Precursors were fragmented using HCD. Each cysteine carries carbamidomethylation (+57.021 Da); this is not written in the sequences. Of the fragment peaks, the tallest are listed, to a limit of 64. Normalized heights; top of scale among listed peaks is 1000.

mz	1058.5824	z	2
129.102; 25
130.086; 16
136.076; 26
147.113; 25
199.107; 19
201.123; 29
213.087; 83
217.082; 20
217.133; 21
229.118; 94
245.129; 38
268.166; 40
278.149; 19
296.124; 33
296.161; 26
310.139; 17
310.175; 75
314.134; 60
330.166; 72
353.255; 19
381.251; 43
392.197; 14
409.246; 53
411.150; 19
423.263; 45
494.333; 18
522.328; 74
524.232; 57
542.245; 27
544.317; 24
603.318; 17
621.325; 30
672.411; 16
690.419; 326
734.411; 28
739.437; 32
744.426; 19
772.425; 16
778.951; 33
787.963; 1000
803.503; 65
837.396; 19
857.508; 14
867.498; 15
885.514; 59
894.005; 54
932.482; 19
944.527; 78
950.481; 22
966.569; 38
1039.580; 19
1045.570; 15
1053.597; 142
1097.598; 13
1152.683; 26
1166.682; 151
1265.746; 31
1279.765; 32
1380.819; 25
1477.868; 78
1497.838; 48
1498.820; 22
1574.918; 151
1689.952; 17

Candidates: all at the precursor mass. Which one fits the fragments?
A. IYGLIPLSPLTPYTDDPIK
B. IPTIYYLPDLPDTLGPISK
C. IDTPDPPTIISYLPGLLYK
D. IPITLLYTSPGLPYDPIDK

(C)

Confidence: 0.99
Peaks accounted for:
147.113  y1
310.175  y2
423.263  y3
690.419  y6
803.503  y7
966.569  y8
1053.597  y9
1166.682  y10
1279.765  y11
1380.819  y12
1477.868  y13
739.437  y13++
1574.918  y14
787.963  y14++
1689.952  y15
894.005  y16++
944.527  y17++
229.118  b2
330.166  b3
542.245  b5
837.396  b8
950.481  b9
129.102  y1-H2O
130.086  y1-NH3
778.951  y14-H2O++
524.232  b5-H2O
932.482  b9-H2O
201.123  a2
199.107  int. TP
213.087  int. PD
217.082  int. DT
268.166  int. LPG
278.149  int. PPT-H2O
296.124  int. DTP-H2O
296.161  int. PPT
310.139  int. PDP
314.134  int. DTP
381.251  int. LPGL
409.246  int. PPTI
522.328  int. PPTII
544.317  int. PGLLY
621.325  int. PDPPTI
136.076  immonium Y